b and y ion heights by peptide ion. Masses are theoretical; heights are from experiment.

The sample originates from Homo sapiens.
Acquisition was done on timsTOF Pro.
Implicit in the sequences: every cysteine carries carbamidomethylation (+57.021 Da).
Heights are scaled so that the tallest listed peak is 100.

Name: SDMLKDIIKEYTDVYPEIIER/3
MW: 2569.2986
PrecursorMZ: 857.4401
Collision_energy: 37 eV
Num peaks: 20
447.191 38 b4
460.248 56 y7++
587.313 75 b10++
659.372 40 y5
668.844 77 b11++
690.313 55 b6
756.425 88 y6
776.882 58 b13++
803.397 100 b7
826.416 92 b14++
827.920 71 y13++
907.948 97 b15++
916.481 9 b8
919.488 43 y7
998.517 52 y16++
1018.557 52 y8
1044.576 54 b9
1062.565 41 y17++
1119.107 57 y18++
1133.584 20 y9

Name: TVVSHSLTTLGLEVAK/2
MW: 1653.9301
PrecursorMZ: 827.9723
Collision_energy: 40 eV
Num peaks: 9
317.218 78 y3
524.283 86 b5
611.315 100 b6
616.366 90 y6
729.451 70 y7
931.546 44 y9
1044.630 50 y10
1131.662 62 y11
1355.753 49 y13

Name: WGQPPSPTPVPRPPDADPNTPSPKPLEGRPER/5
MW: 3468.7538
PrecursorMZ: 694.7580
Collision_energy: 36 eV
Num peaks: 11
244.108 51 b2
372.167 23 b3
477.262 68 y8++
566.272 48 b5
614.337 100 y5
633.352 62 y11++
653.304 31 b6
681.878 91 y12++
837.950 59 y15++
856.464 19 y7
1178.664 23 y10

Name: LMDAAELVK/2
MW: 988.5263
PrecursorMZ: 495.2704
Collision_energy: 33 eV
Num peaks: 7
359.265 90 y3
488.308 100 y4
502.233 70 b5
559.345 52 y5
630.382 20 y6
745.409 60 y7
876.450 95 y8

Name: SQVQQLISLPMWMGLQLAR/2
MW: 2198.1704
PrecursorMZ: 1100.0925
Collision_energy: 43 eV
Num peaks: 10
216.098 100 b2
487.299 72 y4
571.283 30 b5
657.404 76 y6
684.367 61 b6
797.452 63 b7
884.484 63 b8
997.568 64 b9
1202.617 44 y10
1402.733 99 y12

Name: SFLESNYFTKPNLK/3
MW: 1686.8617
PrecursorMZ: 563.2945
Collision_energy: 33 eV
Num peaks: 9
348.192 64 b3
471.293 71 y4
599.388 40 y5
606.325 100 y10++
700.435 48 y6
727.388 72 y12++
771.385 50 b13++
847.504 99 y7
1010.567 40 y8

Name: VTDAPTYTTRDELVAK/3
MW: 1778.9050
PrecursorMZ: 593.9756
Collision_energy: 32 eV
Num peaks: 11
316.150 65 b3
430.302 58 y4
598.320 6 y10++
648.843 90 y11++
697.370 100 y12++
732.888 56 y13++
790.402 79 y14++
840.926 38 y15++
931.521 46 y8
1032.568 37 y9
1195.632 49 y10

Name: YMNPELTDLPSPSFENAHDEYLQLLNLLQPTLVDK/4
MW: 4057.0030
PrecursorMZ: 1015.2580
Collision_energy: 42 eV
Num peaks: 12
409.154 100 b3
457.271 74 y8++
672.393 42 y6
748.333 18 b6
800.451 46 y7
913.535 71 y8
1026.619 50 y9
1077.492 47 b9
1140.662 6 y10
1253.746 27 y11
1282.568 53 b22++
1346.597 63 b23++

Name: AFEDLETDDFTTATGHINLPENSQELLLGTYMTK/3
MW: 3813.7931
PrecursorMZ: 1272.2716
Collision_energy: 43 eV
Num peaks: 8
576.266 100 b5
700.333 81 y6
705.309 45 b6
806.357 40 b7
813.417 49 y7
862.432 97 y15++
921.384 83 b8
926.502 11 y8

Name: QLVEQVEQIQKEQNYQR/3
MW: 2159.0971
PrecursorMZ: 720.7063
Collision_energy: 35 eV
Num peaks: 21
303.178 26 y2
341.218 50 b3
466.241 63 y3
470.261 53 b4
547.273 51 y8++
580.284 36 y4
603.815 51 y9++
667.844 60 y10++
708.342 47 y5
732.365 56 y11++
781.900 49 y12++
837.385 69 y6
845.929 44 y13++
910.450 43 y14++
954.489 32 b8
959.984 100 y15++
1016.527 84 y16++
1093.538 24 y8
1206.623 29 y9
1334.681 30 y10
1463.724 44 y11

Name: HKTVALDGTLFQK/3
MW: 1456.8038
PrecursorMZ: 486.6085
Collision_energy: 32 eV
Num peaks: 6
422.240 41 y3
535.324 42 y4
537.314 100 b5
636.372 41 y5
693.393 35 y6
808.420 48 y7

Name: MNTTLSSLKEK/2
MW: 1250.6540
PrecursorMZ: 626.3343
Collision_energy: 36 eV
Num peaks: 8
246.091 100 b2
347.138 61 b3
517.334 40 y4
691.398 92 y6
804.483 43 y7
905.530 39 y8
1006.578 16 y9
1120.621 43 y10

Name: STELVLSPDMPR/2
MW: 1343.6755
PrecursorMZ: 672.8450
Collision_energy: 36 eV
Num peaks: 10
318.130 54 b3
403.212 100 y3
530.282 57 b5
615.292 64 y5
643.366 44 b6
702.324 46 y6
730.398 59 b7
815.408 62 y7
914.476 38 y8
1027.560 61 y9